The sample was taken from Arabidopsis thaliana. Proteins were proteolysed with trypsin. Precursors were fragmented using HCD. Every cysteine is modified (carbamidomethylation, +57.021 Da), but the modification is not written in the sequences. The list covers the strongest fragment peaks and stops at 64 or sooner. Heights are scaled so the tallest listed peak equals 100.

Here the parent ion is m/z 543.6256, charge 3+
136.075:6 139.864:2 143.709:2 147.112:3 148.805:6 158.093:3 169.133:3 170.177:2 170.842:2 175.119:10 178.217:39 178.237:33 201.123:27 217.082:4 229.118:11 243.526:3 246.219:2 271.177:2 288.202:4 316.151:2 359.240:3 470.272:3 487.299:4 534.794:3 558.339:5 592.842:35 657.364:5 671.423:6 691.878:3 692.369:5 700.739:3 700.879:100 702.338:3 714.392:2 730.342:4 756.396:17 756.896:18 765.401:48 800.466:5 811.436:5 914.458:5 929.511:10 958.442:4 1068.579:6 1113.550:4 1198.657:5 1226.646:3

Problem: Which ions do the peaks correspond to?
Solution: 175.12 [y(1)+ +R] | 288.20 [y(2)+ +L] | 359.24 [y(3)+ +A] | 487.30 [y(4)+ +Q] | 558.34 [y(5)+ +A] | 671.42 [y(6)+ +L] | 800.47 [y(7)+ +E] | 929.51 [y(8)+ +E] | 592.84 [y(10)++ +VR] | 657.36 [y(11)++ +E] | 700.88 [y(12)++ +S] | 765.40 [y(13)++ +E] | 229.12 [b(2)+ +VE] | 316.15 [b(3)+ +S] | 958.44 [b(8)+] | 158.09 [y(1)-NH3+] | 271.18 [y(2)-NH3+] | 470.27 [y(4)-NH3+] | 1068.58 [y(9)-NH3+] | 534.79 [y(9)-NH3++] | 691.88 [y(12)-H2O++] | 692.37 [y(12)-NH3++] | 756.40 [y(13)-H2O++] | 756.90 [y(13)-NH3++] | 201.12 [a(2)+] | 217.08 [ES internal]

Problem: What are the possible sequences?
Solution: VESEVREELAQALR (0.99)

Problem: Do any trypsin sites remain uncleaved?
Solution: 1 skipped, after R6.

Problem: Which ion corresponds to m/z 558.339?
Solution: m/z 558.339: y(5)+, the last 5 residues (AQALR), charge 1+.

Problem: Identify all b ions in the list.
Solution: b2, b3 and b8.

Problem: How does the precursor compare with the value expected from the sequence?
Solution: m/z (calc) = 543.6249; error = +1.2 ppm.